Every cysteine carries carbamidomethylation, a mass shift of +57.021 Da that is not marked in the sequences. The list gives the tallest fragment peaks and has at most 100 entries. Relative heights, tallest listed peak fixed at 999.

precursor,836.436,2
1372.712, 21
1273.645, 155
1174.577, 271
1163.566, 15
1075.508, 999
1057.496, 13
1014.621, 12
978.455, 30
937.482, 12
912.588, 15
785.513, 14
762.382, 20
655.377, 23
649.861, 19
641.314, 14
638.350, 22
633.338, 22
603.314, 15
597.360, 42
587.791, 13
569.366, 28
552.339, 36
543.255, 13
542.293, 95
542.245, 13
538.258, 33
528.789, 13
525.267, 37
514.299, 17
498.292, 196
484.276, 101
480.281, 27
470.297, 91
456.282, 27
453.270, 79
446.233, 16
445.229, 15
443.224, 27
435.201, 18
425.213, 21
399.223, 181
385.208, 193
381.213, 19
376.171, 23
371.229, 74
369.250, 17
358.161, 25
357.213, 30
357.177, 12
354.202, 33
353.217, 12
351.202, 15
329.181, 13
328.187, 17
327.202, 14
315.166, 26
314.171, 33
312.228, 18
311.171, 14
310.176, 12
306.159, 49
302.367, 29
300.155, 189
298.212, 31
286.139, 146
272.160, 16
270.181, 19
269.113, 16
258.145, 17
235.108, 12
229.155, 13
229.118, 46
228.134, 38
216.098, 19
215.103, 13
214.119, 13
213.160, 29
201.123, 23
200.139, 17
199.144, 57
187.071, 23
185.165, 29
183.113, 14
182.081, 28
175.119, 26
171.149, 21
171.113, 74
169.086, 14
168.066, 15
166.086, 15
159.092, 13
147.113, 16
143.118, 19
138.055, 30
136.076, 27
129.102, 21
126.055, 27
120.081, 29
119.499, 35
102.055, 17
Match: IGEVVVPSEEVVEMR
Assignment confidence: almost certain, 99%
Modifications: none
Formula: C72H122N18O25S
Calculated monoisotopic mass: 1670.8549 Da
Source protein: Transcription termination/antitermination protein NusG (nusG, A0A2S6F5I9)
Position in protein: 42-56
Species: Legionella pneumophila
Stretches of unproven order: I1-G2, S8-E9
What each peak is:
102.055,Imm-E
143.118,a2
171.113,b2
171.149,internal-VV-CO
175.119,y1
187.071,internal-GE
199.144,internal-VV
201.123,internal-EV-CO
229.118,internal-EV
272.160,a3
286.139,internal-GEV
298.212,internal-VVV
300.155,b3
306.159,y2
310.176,internal-EVV-H2O
328.187,internal-EVV
358.161,internal-EEV
371.229,a4
381.213,b4-H2O
385.208,internal-GEVV
399.223,b4
435.201,y3
470.297,a5
480.281,b5-H2O
498.292,b5
538.258,y9++
542.245,internal-PSEEV
569.366,a6
587.791,y10++
597.360,b6
633.338,y5
641.314,internal-PSEEVV
762.382,y6
978.455,y8
1057.496,y9-H2O
1075.508,y9
1174.577,y10
1273.645,y11
1372.712,y12

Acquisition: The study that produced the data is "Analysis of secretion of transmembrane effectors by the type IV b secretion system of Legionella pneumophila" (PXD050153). This one is from Legionella pneumophila. Enzyme used for proteolysis: trypsin. The instrument was Q Exactive, and the fragmentation method was HCD.